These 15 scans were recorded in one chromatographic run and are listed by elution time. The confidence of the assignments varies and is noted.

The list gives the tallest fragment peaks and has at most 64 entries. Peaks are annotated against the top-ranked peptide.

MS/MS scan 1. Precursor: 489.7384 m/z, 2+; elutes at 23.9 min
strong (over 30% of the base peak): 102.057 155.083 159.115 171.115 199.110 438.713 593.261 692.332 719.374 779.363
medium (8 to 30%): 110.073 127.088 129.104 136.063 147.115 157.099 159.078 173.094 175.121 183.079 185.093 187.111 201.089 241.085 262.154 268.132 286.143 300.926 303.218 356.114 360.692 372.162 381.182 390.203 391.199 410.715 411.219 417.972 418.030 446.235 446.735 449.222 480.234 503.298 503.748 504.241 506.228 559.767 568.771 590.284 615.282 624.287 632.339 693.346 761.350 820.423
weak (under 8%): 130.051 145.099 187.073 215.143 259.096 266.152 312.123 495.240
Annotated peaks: y1 175.121 | y2 262.154 | y3 391.199 | y4 506.228 | y5 593.261 | y6 692.332 | y7 779.363 | y8 2+ 438.713 | b2 199.110 | b3 286.143 | y7-H2O 761.350 | y7-H2O 2+ 381.182 | b3-H2O 268.132 | a2 171.115 | p-H2O 2+ 480.234 | immonium E 102.057
Best candidate: TPSVSDESR as its M+1 isotope (confidence 99%)

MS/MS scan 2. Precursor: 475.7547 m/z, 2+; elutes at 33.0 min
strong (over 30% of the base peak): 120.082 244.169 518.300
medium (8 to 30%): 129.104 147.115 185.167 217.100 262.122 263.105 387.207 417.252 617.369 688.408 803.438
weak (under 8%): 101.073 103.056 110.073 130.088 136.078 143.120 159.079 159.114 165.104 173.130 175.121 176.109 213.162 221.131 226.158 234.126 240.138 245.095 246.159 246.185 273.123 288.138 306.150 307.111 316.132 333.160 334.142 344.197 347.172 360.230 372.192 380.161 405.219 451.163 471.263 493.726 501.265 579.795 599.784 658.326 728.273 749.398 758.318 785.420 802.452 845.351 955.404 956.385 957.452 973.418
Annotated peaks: y1 147.115 | y2 246.185 | y3 360.230 | y4 417.252 | y5 518.300 | y6 617.369 | y7 688.408 | y8 803.438 | b2 263.105 | b3 334.142 | y1-H2O 129.104 | y1-NH3 130.088 | y8-H2O 785.420 | b2-H2O 245.095 | b3-H2O 316.132 | a3 306.150 | int. TG 159.079 | int. TGN 273.123 | int. VTGN 372.192 | immonium F 120.082
Best candidate: FN[Deamidated]AVTGNVK (confidence 85%) / FNAVTGNVK as its M+1 isotope (confidence 10%)

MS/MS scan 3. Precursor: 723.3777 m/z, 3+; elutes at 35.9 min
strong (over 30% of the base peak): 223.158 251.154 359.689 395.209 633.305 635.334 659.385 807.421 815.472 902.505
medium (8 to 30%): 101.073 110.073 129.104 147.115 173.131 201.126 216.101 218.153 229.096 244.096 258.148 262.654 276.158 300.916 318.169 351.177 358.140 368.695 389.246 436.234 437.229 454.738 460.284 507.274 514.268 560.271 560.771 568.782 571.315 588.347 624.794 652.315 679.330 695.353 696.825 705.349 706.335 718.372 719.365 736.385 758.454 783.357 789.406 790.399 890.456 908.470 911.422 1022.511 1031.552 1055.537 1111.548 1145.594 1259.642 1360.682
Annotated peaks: y1 147.115 | y2 276.158 | y3 389.246 | y4 460.284 | y5 588.347 | y6 659.385 | y7 758.454 | y8 815.472 | y9 902.505 | y10 1031.552 | y11 1145.594 | y12 1259.642 | y13 1360.682 | b2 251.154 | b4 436.234 | b5 507.274 | b6 635.334 | b6 2+ 318.169 | b7 736.385 | b7 2+ 368.695 | b8 807.421 | b9 908.470 | b9 2+ 454.738 | b10 1022.511 | b11 2+ 568.782 | b12 2+ 633.305 | y1-H2O 129.104 | y2-H2O 258.148 | y5-NH3 571.315 | b7-H2O 718.372 | b7-NH3 719.365 | b7-H2O 2+ 359.689 | b8-H2O 789.406 | b8-NH3 790.399 | b8-H2O 2+ 395.209 | b9-H2O 890.456 | b11-NH3 2+ 560.271 | b12-NH3 2+ 624.794 | b14-NH3 2+ 696.825 | a2 223.158 | int. TN 216.101 | int. NN 229.096 | int. NE 244.096 | int. NNE 358.140 | immonium Q 101.073 | immonium H 110.073 | b11-NH3 2+ iso1 560.771
Best candidate: HIANAQTATNNESGVAQAIEK as its M+1 isotope (confidence 99%)

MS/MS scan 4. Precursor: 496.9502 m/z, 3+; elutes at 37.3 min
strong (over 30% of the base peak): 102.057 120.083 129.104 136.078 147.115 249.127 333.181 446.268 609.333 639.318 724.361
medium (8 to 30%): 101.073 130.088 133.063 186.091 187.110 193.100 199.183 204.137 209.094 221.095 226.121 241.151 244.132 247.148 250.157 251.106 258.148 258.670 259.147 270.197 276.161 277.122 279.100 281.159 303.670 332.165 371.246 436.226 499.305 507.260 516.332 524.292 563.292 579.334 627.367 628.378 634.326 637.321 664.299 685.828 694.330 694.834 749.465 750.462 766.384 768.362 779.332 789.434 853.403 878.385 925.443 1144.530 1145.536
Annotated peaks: y1 147.115 | y6 789.434 | b2 270.197 | b3 371.246 | b4 499.305 | b4 2+ 250.157 | b5 627.367 | y1-H2O 129.104 | y1-NH3 130.088 | b4-H2O 2+ 241.151 | immonium Q 101.073
Best candidate: RITQQANTQWLK as its M+2 isotope (confidence 99%)

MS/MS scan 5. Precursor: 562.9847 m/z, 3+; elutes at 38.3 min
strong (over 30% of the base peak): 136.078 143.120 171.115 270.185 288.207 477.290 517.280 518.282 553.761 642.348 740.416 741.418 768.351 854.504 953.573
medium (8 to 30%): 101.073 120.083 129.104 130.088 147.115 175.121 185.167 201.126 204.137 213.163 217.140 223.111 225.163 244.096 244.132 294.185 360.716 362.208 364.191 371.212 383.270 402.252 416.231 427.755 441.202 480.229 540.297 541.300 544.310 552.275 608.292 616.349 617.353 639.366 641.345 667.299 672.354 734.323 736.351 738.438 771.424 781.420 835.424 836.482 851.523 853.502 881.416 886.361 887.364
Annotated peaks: y1 175.121 | y4 480.229 | y5 608.292 | y6 736.351 | y7 835.424 | b7 639.366 | b8 738.438 | b9 851.523 | y4-CH4SO 416.231 | y6-CH4SO 672.354 | y7-CH4SO 771.424 | b8-H2O 2+ 360.716 | immonium Q 101.073
Best candidate: GRGPVATVLVQQGTM[Oxidation]R as its M+1 isotope (confidence 95%)

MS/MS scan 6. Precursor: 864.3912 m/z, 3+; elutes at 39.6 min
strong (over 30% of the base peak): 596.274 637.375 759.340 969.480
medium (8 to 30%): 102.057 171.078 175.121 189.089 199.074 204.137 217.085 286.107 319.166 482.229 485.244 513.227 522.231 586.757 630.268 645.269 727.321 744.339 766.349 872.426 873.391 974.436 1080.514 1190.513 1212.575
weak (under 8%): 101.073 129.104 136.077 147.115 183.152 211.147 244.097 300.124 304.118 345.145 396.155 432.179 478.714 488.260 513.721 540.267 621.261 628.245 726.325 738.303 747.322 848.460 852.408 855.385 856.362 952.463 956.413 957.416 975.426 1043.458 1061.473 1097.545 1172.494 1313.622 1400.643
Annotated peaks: y1 147.115 | y2 204.137 | y3 319.166 | y4 482.229 | y5 596.274 | y6 759.340 | y7 872.426 | y8 969.480 | y8 2+ 485.244 | y9 1097.545 | y10 1212.575 | y11 1313.622 | y12 1400.643 | b5 645.269 | b6 744.339 | b7 873.391 | b8 974.436 | b9 1061.473 | b10 1190.513 | b13 2+ 747.322 | y1-H2O 129.104 | y8-NH3 952.463 | y9-NH3 1080.514 | y9-H2O 2+ 540.267 | b2-NH3 199.074 | b5-NH3 628.245 | b6-H2O 726.325 | b6-NH3 727.321 | b7-H2O 855.385 | b7-NH3 856.362 | b8-H2O 956.413 | b8-NH3 957.416 | b8-H2O 2+ 478.714 | b9-H2O 1043.458 | b9-H2O 2+ 522.231 | b10-H2O 1172.494 | b10-H2O 2+ 586.757 | b11-H2O 2+ 630.268 | b13-H2O 2+ 738.303 | a1 101.073 | int. TS-H2O 171.078 | int. PL-CO 183.152 | int. TS 189.089 | int. PL 211.147 | int. SE 217.085 | int. DQ 244.097 | int. SES-H2O 286.107 | int. SES 304.118 | int. TDQ 345.145 | int. STDQ 432.179 | int. PLYN 488.260 | int. PLYNYD 766.349 | immonium E 102.057 | immonium Y 136.077
Best candidate: QSHEYVETSESTDQPLYNYDGK as its M+1 isotope (confidence 99%)

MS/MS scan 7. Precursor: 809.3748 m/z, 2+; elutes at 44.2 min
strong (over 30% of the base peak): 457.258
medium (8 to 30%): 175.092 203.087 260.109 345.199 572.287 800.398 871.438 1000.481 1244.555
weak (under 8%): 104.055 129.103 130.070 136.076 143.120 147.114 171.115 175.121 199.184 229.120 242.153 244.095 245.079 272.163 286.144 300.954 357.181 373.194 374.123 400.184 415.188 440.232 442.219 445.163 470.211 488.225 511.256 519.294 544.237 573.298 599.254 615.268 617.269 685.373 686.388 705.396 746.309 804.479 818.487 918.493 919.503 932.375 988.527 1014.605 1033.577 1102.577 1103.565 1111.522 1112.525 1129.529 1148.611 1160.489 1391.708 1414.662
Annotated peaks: y1 175.121 | y4 457.258 | y5 572.287 | y6 685.373 | y7 800.398 | y8 871.438 | y9 1000.481 | y10 1129.529 | y11 1244.555 | y13 1414.662 | b2 203.087 | b3 260.109 | b4 373.194 | b5 488.225 | b6 617.269 | b7 746.309 | b9 932.375 | b11 1160.489 | y4-NH3 440.232 | y10-H2O 1111.522 | b5-H2O 470.211 | b6-H2O 599.254 | a2 175.092 | a4 345.199 | int. GL-CO 143.120 | int. GL 171.115 | int. LD 229.120 | int. AGL 242.153 | int. DE 245.079 | int. GLD 286.144 | int. AGLD 357.181 | int. DEE 374.123 | int. GLDE 415.188 | int. DEEA 445.163 | immonium M 104.055 | y10-H2O iso1 1112.525
Best candidate: MAGLDEEADLDPGQR as its M+1 isotope (confidence 99%)

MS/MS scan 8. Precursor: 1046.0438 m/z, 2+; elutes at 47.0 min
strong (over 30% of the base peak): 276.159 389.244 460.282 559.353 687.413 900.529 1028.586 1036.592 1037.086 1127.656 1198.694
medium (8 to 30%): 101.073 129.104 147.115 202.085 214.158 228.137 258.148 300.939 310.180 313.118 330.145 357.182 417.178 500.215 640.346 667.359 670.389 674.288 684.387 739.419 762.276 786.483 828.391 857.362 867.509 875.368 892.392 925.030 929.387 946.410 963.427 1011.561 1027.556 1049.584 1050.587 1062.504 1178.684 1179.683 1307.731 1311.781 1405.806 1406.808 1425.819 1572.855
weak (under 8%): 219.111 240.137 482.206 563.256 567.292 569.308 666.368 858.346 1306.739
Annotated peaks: y1 147.115 | y2 276.159 | y3 389.244 | y4 460.282 | y5 559.353 | y6 687.413 | y7 786.483 | y8 900.529 | y9 1028.586 | y10 1127.656 | y11 1198.694 | y12 1311.781 | y13 1425.819 | y14 1572.855 | b2 202.085 | b3 330.145 | b4 417.178 | b8 892.392 | b9 963.427 | b10 1062.504 | y1-H2O 129.104 | y2-H2O 258.148 | y6-NH3 670.389 | y9-NH3 1011.561 | b3-NH3 313.118 | b5-H2O 500.215 | b7-NH3 762.276 | b8-CH4SO 828.391 | b8-NH3 875.368 | b9-NH3 946.410 | int. NL 228.137 | immonium Q 101.073
Best candidate: SNQSTM[Oxidation]NLAVQNVQVAIEK as its M+1 isotope (confidence 99%)

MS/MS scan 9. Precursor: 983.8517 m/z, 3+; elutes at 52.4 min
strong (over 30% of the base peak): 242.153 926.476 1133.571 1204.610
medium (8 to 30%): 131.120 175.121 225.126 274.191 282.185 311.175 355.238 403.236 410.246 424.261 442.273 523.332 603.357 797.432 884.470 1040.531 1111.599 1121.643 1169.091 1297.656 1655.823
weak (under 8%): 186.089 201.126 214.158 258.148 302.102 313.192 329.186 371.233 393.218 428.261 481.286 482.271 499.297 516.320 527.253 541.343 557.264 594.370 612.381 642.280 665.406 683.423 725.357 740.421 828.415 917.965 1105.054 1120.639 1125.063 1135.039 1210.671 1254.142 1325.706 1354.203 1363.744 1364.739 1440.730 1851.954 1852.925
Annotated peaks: y1 175.121 | y2 274.191 | y3 403.236 | y4 516.320 | y5 603.357 | y6 740.421 | y7 797.432 | y8 884.470 | y10 1111.599 | y11 1210.671 | y12 1325.706 | y13 1440.730 | y15 1655.823 | y15 2+ 828.415 | y17 1851.954 | y17 2+ 926.476 | y19 2+ 1040.531 | y20 2+ 1105.054 | y21 2+ 1133.571 | y22 2+ 1169.091 | y23 2+ 1204.610 | y24 2+ 1254.142 | y25 2+ 1297.656 | y26 2+ 1354.203 | b2 242.153 | b3 355.238 | b4 442.273 | b5 541.343 | b6 612.381 | b7 683.423 | y4-NH3 499.297 | y17-NH3 2+ 917.965 | y21-NH3 2+ 1125.063 | b2-NH3 225.126 | b4-H2O 424.261 | b5-H2O 523.332 | b6-H2O 594.370 | b7-H2O 665.406 | b14-NH3 1363.744 | a2 214.158 | int. IS 201.126 | int. SVA 258.148 | int. GED 302.102 | int. QIS-H2O 311.175 | int. QIS 329.186 | int. ISVA 371.233 | int. PVSQD 527.253 | int. PVSQDD 642.280 | b14-NH3 iso1 1364.739
Best candidate: LQISVAAGEDLPVSQDDVQVSGHSIEVR as its M+1 isotope (confidence 99%)

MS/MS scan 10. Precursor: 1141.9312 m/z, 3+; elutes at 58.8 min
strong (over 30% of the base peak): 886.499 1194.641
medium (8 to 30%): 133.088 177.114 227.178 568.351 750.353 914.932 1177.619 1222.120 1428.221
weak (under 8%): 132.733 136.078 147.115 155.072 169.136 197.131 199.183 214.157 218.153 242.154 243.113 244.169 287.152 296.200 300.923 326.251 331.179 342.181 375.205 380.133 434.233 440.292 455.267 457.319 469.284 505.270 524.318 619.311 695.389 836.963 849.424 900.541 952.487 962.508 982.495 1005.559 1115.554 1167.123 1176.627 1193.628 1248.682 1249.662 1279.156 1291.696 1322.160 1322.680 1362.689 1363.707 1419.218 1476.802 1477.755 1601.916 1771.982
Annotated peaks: y1 147.115 | y2 218.153 | y4 434.233 | y5 505.270 | y6 619.311 | y7 750.353 | y8 849.424 | y9 962.508 | y13 1362.689 | b2 242.154 | b7 900.541 | b11 2+ 695.389 | b13 1601.916 | b21-H2O 2+ 1222.120 | b22-NH3 2+ 1279.156 | a2 214.157 | immonium Y 136.078
Best candidate: QLLEIFRPTQYIVN[Deamidated]QTDGSQQLVMNATDAK as its M+1 isotope (confidence 55%) / QLLEIFRPTQYIVNQTDGSQQLVMNATDAK as its M+2 isotope (confidence 20%) / QLLEIFRPTQYIVNQ[Deamidated]TDGSQQLVMNATDAK as its M+1 isotope (confidence 15%)

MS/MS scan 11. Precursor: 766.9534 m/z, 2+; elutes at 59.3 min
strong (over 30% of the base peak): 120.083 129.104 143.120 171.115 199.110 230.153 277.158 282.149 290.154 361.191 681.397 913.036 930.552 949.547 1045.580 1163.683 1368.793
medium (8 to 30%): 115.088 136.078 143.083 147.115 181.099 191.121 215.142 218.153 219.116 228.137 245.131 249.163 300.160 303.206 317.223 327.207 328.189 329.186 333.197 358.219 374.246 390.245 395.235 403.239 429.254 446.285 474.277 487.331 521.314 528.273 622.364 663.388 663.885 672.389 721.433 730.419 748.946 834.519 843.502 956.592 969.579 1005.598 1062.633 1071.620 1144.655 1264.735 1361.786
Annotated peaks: y1 147.115 | y3 303.206 | y4 374.246 | y5 521.314 | y6 622.364 | y7 721.433 | y8 834.519 | y9 949.547 | y10 1062.633 | y11 1163.683 | y12 1264.735 | y13 1361.786 | y13 2+ 681.397 | b2 171.115 | y1-H2O 129.104 | y13-H2O 2+ 672.389 | a2 143.120 | int. AGV 228.137 | int. PTT-H2O 282.149 | int. PTT 300.160 | int. DLV 328.189 | int. PTTID 528.273 | immonium F 120.083
Best candidate: AVPTTIDLVTFAGVK as its M+1 isotope (confidence 99%)

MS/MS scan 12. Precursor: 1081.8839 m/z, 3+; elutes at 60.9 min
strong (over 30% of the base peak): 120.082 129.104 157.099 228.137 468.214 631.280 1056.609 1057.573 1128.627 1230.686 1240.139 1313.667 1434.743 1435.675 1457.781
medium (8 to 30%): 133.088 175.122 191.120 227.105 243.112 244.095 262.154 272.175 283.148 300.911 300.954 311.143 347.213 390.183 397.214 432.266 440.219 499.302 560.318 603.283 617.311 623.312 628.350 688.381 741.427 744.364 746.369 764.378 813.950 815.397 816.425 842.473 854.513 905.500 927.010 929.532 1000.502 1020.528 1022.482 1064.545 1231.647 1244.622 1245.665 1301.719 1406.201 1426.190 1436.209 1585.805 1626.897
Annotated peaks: y1 175.122 | y2 272.175 | y4 499.302 | y5 628.350 | y6 741.427 | y7 854.513 | y12 1457.781 | y13 1585.805 | y17 2+ 1020.528 | y21 2+ 1240.139 | y22 2+ 1313.667 | y24 2+ 1406.201 | y25 2+ 1434.743 | b2 157.099 | b3 228.137 | b7 617.311 | b8 764.378 | y25-NH3 2+ 1426.190 | b8-H2O 746.369 | a2 129.104 | int. GGQ 243.112 | int. FGGQ 390.183 | int. PNVE 440.219 | immonium F 120.082
Best candidate: GVAFGGQFPNVEVMSHQPDEYVLLENIPR as its M+1 isotope (confidence 99%)

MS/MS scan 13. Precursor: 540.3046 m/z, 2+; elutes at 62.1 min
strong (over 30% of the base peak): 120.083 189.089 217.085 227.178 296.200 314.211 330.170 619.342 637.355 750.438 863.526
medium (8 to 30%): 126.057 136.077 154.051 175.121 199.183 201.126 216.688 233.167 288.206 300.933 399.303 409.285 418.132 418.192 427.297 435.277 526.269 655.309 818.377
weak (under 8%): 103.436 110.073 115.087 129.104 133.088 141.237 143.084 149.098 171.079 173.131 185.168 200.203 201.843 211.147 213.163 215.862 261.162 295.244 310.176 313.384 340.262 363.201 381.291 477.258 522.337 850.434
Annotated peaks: y1 175.121 | y2 288.206 | y3 435.277 | y4 637.355 | y5 750.438 | y6 863.526 | b2 217.085 | b3 330.170 | y4-H2O 619.342 | a2 189.089 | int. LL-CO 199.183 | int. LL 227.178 | int. FL-CO 233.167 | int. FL 261.162 | immonium F 120.083
Best candidate: SELLW[Oxidation]FLR (confidence 90%)

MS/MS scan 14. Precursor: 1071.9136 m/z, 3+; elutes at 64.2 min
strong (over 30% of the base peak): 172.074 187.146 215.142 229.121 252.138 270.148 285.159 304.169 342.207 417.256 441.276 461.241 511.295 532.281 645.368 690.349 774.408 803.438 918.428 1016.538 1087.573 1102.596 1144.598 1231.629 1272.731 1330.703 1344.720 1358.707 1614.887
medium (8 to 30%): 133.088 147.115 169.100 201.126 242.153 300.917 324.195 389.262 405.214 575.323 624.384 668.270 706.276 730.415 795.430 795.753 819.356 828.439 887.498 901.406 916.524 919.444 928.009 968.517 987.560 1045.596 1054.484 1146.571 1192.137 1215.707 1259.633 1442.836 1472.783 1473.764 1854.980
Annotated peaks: y1 147.115 | y4 461.241 | y5 532.281 | y6 645.368 | y7 774.408 | y8 887.498 | y9 1016.538 | y10 1087.573 | y11 1144.598 | y12 1231.629 | y13 1344.720 | y14 1472.783 | y18 1854.980 | y18 2+ 928.009 | b2 229.121 | b3 342.207 | b4 441.276 | b11 1259.633 | b12 1358.707 | b3-H2O 324.195 | a2 201.126 | a12 1330.703 | int. LAG 242.153 | int. PAT-H2O 252.138 | int. PAT 270.148 | int. PATIQ 511.295 | int. PATIQL 624.384 | int. PTDNYD 706.276
Best candidate: EVIVPTDNYDLVPATIQLSGAEIELAGQEK as its M+1 isotope (confidence 99%)

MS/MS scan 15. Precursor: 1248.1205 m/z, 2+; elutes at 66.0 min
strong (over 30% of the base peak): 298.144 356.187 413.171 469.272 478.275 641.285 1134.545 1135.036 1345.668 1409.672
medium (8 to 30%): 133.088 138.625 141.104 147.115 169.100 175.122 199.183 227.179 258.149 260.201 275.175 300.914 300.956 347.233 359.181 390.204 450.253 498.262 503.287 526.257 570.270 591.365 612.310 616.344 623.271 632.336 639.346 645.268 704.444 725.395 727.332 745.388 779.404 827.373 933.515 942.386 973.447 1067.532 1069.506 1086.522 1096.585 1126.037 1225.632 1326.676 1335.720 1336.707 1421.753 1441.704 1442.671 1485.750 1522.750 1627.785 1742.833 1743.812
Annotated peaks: y1 147.115 | y2 260.201 | y3 347.233 | y4 478.275 | y5 591.365 | y6 704.444 | y8 933.515 | y9 1096.585 | y10 1225.632 | y11 1326.676 | y12 1441.704 | y13 1627.785 | y14 1742.833 | y19 2+ 1134.545 | b2 227.179 | b6 639.346 | y19-NH3 2+ 1126.037 | a2 199.183 | int. PAE 298.144 | int. PAED 413.171 | int. PAEDL 526.257 | int. PAEDLD 641.285
Best candidate: ILPAEDLDWDTEYNDLIMSIK as its M+1 isotope (confidence 99%)

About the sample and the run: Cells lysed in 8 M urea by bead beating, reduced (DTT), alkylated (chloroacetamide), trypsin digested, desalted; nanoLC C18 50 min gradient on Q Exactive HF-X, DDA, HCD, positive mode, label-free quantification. Sample details: material: bacterial cells; medium: meat simulation medium; time: exponential growth phase. Digestion of the proteins employed trypsin. Mass spectrometer Q Exactive HF-X, fragmentation HCD.